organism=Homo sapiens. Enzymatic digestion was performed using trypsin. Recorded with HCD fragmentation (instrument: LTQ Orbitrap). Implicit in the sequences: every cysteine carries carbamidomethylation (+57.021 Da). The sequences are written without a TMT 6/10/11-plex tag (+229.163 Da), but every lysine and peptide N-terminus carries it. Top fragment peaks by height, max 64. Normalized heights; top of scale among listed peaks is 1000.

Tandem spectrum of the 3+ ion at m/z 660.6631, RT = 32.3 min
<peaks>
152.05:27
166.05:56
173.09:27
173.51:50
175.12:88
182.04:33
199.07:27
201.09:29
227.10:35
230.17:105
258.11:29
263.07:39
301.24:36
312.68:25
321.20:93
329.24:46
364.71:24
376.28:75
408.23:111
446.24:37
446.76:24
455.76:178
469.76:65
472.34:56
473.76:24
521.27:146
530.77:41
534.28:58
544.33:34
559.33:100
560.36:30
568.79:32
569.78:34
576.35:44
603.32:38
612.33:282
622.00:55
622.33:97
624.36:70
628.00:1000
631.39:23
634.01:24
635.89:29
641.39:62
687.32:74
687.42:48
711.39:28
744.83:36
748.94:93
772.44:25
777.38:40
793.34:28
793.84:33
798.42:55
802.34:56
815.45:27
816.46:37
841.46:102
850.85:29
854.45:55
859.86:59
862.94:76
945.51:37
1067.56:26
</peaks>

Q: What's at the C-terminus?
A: R (arginine).

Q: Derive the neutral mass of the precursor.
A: Mass (neutral) 1978.967 Da, computed as (m/z − 1.00728) × 3.

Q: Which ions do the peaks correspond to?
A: 175.12 y1; 641.39 y6; 321.20 y6++; 364.71 y7++; 815.45 y8; 408.23 y8++; 521.27 y10++; 329.24 b1; 544.33 b3; 772.44 b5; 624.36 y6-NH3; 312.68 y6-NH3++; 711.39 y7-NH3; 798.42 y8-NH3; 612.33 y12-H3PO4++; 777.38 y15-H3PO4++; 841.46 b6-H3PO4; 1067.56 b8-H3PO4; 854.45 b15-H3PO4++; 301.24 a1; 628.00 parent-H3PO4+++; 227.10 int(PE); 230.17 intact tag

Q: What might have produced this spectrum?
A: VTNDIS(+79.97)PESSPGVGRR, 99%

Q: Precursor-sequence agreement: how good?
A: Against the calculated m/z of 660.6632, the error is -0.1 ppm.

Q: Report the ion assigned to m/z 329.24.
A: The peak at m/z 329.24 is b1: the first residue (V), charge 1+.